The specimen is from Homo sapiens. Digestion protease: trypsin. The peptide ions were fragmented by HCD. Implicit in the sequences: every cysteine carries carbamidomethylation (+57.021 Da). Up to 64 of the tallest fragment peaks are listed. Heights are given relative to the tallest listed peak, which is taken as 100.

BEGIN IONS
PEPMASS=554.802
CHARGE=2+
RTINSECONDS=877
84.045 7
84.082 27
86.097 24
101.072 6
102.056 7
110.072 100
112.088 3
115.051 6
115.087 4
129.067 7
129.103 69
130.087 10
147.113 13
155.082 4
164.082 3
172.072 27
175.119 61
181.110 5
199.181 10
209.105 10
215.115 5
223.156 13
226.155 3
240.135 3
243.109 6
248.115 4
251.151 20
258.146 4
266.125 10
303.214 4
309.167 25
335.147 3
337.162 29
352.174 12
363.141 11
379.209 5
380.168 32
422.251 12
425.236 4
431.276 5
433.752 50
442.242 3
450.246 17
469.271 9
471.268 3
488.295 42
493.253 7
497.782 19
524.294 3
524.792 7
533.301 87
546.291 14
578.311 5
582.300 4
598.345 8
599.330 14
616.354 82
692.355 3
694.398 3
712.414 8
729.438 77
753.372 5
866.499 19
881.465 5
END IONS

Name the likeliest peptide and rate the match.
{"[+43.0058]-AGAHLQGGAKR": "very high, 99%"}

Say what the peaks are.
[(84.045, "imm Q-NH3"), (84.082, "imm K-NH3"), (86.097, "imm L/I"), (101.072, "imm Q"), (110.072, "imm H"), (112.088, "imm R-NH3"), (115.051, "b1"), (129.067, "int. GA"), (172.072, "b2"), (175.119, "y1"), (181.110, "int. AH-CO"), (209.105, "int. AH"), (215.115, "a3"), (223.156, "int. HL-CO"), (243.109, "b3"), (251.151, "int. HL"), (266.125, "int. GAH"), (303.214, "y2"), (352.174, "a4"), (379.209, "int. HLQ"), (380.168, "b4"), (425.236, "y8-NH3^2"), (431.276, "y4"), (433.752, "y8^2"), (450.246, "int. AHLQ"), (469.271, "y9^2"), (471.268, "y5-NH3"), (488.295, "y5"), (493.253, "b5"), (497.782, "y10^2"), (546.291, "prec-NH3^2"), (599.330, "y6-NH3"), (616.354, "y6"), (712.414, "y7-NH3"), (729.438, "y7"), (866.499, "y8")]

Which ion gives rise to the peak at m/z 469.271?
The signal at m/z 469.271 corresponds to y9^2, namely the last 9 residues (AHLQGGAKR), charge 2+.

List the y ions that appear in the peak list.
y1, y2, y4, y5, y6, y7, y8, y9 and y10.

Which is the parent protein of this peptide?
Glyceraldehyde-3-phosphate dehydrogenase (GAPDH, P04406), residues 108 to 118.

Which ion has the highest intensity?
At m/z 110.072: imm H, corresponding to the immonium ion of histidine.